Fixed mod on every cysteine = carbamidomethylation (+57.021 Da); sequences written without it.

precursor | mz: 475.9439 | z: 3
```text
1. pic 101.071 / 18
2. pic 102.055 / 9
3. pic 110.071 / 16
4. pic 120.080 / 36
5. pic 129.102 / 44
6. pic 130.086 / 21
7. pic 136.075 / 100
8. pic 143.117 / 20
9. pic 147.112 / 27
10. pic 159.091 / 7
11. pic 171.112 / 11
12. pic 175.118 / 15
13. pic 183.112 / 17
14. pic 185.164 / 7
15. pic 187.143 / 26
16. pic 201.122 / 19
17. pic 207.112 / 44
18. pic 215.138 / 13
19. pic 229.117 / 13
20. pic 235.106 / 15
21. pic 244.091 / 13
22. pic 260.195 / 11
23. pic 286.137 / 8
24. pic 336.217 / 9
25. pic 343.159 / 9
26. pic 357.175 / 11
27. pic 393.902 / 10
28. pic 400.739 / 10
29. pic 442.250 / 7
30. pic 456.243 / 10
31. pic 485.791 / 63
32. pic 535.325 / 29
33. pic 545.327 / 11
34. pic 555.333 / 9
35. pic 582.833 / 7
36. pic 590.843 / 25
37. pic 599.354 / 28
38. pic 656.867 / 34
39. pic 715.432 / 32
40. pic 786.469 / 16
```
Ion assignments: 175.12 is y1 +R | 336.22 is y6 2+ | 400.74 is y7 2+ +E | 485.79 is y9 2+ +GL | 535.33 is y10 2+ +V | 599.35 is y11 2+ +Q | 656.87 is y12 2+ +D | 229.12 is b2 +LD | 357.18 is b3 +Q | 456.24 is b4 +V | 442.25 is y4-NH3 | 555.33 is y5-NH3 | 201.12 is a2 | 343.16 is int(DQV) | 101.07 is Imm-Q | 102.06 is Imm-E
Call: LDQVGLEVLGRAR, 0.99
Mass error: -0.1 ppm
Share of listed intensity explained: 35%
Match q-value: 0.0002
Stretches of unproven order: G5-L6, V8-A12

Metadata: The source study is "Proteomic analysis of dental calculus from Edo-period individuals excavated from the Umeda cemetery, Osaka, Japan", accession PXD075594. Recorded for this sample: organism: Homo sapiens; material: dental calculus (archaeological). enzyme=trypsin. The instrument in this experiment was Q Exactive Plus; ions were fragmented by HCD.